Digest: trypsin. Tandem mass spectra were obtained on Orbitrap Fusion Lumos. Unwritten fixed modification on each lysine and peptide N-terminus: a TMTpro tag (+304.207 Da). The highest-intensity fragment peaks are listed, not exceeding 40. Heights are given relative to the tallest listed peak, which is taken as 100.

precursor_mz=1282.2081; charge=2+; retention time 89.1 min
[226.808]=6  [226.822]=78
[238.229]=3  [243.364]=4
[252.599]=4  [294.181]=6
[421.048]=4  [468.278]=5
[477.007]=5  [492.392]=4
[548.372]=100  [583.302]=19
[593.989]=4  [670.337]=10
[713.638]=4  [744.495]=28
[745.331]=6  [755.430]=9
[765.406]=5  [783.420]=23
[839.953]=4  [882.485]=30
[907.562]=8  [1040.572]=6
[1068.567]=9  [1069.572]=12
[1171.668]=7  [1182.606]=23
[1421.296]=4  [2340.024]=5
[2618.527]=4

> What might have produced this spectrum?
YDSIVWNPITYYPVPK
Confidence: very strong

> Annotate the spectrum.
[(294.181, "int. PVP"), (468.278, "b1"), (548.372, "y2"), (583.302, "b2"), (670.337, "b3"), (744.495, "y4"), (755.430, "a4"), (765.406, "b4-H2O"), (783.420, "b4"), (882.485, "b5"), (907.562, "y5"), (1040.572, "a6"), (1068.567, "b6"), (1069.572, "b6+i"), (1171.668, "y7"), (1182.606, "b7")]

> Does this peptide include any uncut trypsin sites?
Missed sites: 0.

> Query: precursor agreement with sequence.
The theoretical m/z is 1282.2082, which gives an error of -0.1 ppm.